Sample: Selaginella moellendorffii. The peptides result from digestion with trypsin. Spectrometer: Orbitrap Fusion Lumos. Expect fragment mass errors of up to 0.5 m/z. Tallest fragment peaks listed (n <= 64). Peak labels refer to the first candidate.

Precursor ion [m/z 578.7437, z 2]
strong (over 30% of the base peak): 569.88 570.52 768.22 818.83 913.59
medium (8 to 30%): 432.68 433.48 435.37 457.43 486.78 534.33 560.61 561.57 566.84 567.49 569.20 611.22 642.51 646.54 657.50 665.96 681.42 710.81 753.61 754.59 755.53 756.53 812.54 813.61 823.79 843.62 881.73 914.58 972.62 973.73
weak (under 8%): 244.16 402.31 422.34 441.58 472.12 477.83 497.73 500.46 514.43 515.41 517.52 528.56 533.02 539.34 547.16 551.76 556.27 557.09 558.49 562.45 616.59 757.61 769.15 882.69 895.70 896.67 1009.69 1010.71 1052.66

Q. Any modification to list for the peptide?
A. Yes. To be listed: oxidation on M5.

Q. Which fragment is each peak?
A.
- b2, 244.16
- y3, 435.37
- y7++, 457.43
- y4-NH3, 517.52
- y4, 534.33
- parent-H2O++, 569.88
- y5, 681.42
- y6, 812.54
- y6 isotope, 813.61
- y7, 913.59
- y7 isotope, 914.58

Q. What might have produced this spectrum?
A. NETMM[Oxidation]VMER [very likely, 85%]; or NETM[Oxidation]MVMER [long shot, 10%]

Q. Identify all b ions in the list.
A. b2.

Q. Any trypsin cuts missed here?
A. No missed sites.

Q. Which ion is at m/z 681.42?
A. The peak at m/z 681.42 comes from y5, that is, the last 5 residues (MVMER), charge 1+.

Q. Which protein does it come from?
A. alanine--glyoxylate transaminase (SELMODRAFT_235068, D8STE5), residues 384 to 392 (shared; other genes: 1).